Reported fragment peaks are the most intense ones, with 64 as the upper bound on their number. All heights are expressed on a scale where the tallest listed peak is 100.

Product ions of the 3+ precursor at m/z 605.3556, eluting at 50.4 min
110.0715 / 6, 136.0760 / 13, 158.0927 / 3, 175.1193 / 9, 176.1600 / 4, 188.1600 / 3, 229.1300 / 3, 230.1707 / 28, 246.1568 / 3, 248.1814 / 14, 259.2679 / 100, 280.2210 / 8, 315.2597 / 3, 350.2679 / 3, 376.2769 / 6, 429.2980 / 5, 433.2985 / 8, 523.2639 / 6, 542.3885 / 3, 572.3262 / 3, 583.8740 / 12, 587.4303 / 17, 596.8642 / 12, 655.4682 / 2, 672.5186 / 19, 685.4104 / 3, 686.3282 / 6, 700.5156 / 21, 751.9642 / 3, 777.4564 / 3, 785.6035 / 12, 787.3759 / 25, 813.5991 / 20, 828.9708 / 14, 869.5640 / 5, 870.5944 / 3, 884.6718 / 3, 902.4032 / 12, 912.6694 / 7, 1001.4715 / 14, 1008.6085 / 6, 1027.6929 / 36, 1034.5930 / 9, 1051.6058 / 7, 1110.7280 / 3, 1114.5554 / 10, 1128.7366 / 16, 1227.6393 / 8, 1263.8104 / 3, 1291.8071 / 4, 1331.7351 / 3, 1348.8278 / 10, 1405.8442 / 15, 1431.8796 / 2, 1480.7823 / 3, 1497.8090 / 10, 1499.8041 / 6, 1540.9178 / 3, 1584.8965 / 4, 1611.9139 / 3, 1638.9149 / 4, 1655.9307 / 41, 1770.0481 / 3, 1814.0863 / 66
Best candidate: [TMT6plex]-K[TMT6plex]IIVDTYGGYAR
Assignment confidence: 0.99
Mods: a TMT 6/10/11-plex tag on the N-terminus and a TMT 6/10/11-plex tag on K1; Molecular formula: C78[13C]8H138N18[15N]2O22; Calculated mass: 1813.0504 Da; Bond coverage: 11 of 11; Species: Bacillus subtilis
What each peak is:
m/z 1027.6929: b5
m/z 230.1707: tag ion
m/z 787.3759: y7
m/z 700.5156: b2
m/z 813.5991: b3
m/z 672.5186: a2
m/z 587.4303: b1
m/z 1128.7366: b6
m/z 1405.8442: b9
m/z 1001.4715: y9
m/z 136.0760: imm. Y
m/z 785.6035: a3
m/z 902.4032: y8
m/z 1348.8278: b8
m/z 1114.5554: y10
m/z 175.1193: y1
m/z 1227.6393: y11
m/z 912.6694: b4
m/z 523.2639: y5
m/z 686.3282: y6
m/z 1291.8071: b7
m/z 1110.7280: b6-H2O
m/z 158.0927: y1-NH3
m/z 229.1300: y2-NH3
m/z 884.6718: a4
m/z 246.1568: y2
m/z 1263.8104: a7

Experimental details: Sampled organism(s): Bacillus subtilis PY79. Sample conditions: strain: PY79; material: mature spores; extract: high pH reversed-phase peptide fraction; fraction: 5. Proteins were subjected to digestion with trypsin. Which instrument? Orbitrap Fusion.